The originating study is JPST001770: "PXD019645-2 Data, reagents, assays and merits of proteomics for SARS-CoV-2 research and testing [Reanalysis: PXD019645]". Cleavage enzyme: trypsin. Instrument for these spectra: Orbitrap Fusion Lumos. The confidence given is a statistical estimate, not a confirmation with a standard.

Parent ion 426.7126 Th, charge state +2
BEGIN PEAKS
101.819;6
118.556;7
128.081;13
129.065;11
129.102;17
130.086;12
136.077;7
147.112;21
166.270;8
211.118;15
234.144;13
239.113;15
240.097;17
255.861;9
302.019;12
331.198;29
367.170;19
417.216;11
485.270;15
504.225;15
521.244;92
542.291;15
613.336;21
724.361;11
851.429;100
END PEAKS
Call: (pyro)-QQAGPGPSK
Estimated probability: 99%
Modified residues: cyclisation to pyroglutamate on the N-terminus
Formula: C36H57N11O13
Theoretical neutral mass: 851.4137 Da
Precursor error: -3.6 ppm
Precursor neutral mass: 851.411 Da
Order taken from the database: Q1-Q2, P5-G6
Peak annotations: 129.10 = y1-H2O | 130.09 = y1-NH3 | 147.11 = y1 | 234.14 = y2 | 240.10 = b2 | 331.20 = y3 | 485.27 = y5 | 542.29 = y6 | 724.36 = y8-NH3